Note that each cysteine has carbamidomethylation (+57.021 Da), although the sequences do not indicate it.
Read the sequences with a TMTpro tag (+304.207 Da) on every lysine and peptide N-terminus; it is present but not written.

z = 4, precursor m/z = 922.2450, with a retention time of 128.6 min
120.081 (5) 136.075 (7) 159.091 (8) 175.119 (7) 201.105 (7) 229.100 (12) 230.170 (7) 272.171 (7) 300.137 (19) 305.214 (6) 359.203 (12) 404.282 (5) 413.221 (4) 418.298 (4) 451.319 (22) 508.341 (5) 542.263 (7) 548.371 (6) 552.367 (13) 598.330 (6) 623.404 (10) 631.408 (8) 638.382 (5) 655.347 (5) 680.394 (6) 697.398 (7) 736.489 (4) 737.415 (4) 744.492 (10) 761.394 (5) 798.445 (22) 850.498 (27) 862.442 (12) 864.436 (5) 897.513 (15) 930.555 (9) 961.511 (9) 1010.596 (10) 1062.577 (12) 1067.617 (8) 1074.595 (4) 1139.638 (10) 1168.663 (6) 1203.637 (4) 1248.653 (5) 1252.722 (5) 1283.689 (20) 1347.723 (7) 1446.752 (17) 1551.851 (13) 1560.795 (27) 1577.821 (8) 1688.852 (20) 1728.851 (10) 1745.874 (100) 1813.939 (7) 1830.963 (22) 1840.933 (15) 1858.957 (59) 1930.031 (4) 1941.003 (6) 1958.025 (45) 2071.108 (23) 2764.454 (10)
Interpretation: VNLIGEHTDYNQGLVLPMALELVTVM(+15.99)VGSPR (secure, 99%)
Modified residues: oxidation on M26
Calculated mass: 3684.9544 Da
Explained intensity: 79%
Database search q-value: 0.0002
Neutral mass: 3684.951 Da
Fragment assignments: 136.075: immonium Y, 175.119: y1, 201.105: internal PM-28, 229.100: internal PM, 272.171: y2, 300.137: internal PMA, 305.214: intact tag, 359.203: y3, 404.282: b1, 413.221: internal LPMA, 542.263: internal PMALE, 598.330: y6-64, 631.408: b3, 655.347: internal PMALEL, 697.398: y7-64, 744.492: b4, 761.394: y7, 798.445: y8-64, 862.442: y8, 864.436: b13-18^2, 897.513: y9-64, 930.555: b6, 961.511: y9, 1010.596: y10-64, 1067.617: b7, 1074.595: y10, 1139.638: y11-64, 1168.663: b8, 1203.637: y11, 1252.722: y12-64, 1283.689: b9, 1446.752: b10, 1551.851: y15-64, 1560.795: b11, 1577.821: b26-17^2, 1688.852: b12, 1728.851: b13-17, 1745.874: b13, 1830.963: a14, 1840.933: b14-18, 1858.957: b14, 1930.031: a15, 1941.003: b15-17, 1958.025: b15, 2071.108: b16

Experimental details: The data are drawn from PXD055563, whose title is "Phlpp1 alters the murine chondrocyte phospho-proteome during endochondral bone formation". The specimen is from Mus musculus. Sample conditions: material: chondrocytes; extract: total protein (unenriched); fraction: 03. Proteolysis: trypsin. Source instrument: Orbitrap Fusion Lumos.